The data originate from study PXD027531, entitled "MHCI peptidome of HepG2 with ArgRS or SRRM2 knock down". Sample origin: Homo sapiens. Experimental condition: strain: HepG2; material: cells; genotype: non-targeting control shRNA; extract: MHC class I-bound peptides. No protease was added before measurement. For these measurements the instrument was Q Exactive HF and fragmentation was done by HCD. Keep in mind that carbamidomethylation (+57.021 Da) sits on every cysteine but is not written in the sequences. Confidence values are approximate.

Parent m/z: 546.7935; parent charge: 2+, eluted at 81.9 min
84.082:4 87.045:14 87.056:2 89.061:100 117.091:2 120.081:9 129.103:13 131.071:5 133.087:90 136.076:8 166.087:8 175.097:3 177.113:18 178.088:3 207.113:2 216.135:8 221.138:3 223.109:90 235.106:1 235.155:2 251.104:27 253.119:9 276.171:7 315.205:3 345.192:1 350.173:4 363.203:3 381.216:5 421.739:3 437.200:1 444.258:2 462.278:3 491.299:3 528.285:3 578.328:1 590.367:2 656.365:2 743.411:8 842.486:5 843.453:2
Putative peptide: SYVSKFKSF
Reliability: 99%
Runners-up: none
Modifications: none; Monoisotopic mass: 1091.5651 Da; Precursor error: +6.7 ppm; Matched intensity: 40%; Cleavages seen: 7 of 8; Neutral mass: 1091.572 Da; Order not fixed by the main ion series: S1-Y2
Fragment annotation:
ion	m/z
a2	223.11
b2	251.10
y2	253.12
F immonium	120.08
y6	743.41
Y immonium	136.08
y1	166.09
y3	381.22
y7	842.49
K-17 immonium	84.08
b3	350.17
y3-18	363.20
int(SKFK)	491.30
y4	528.29
y7^2	421.74
int(VSK)	315.21
y2-18	235.11
b4	437.20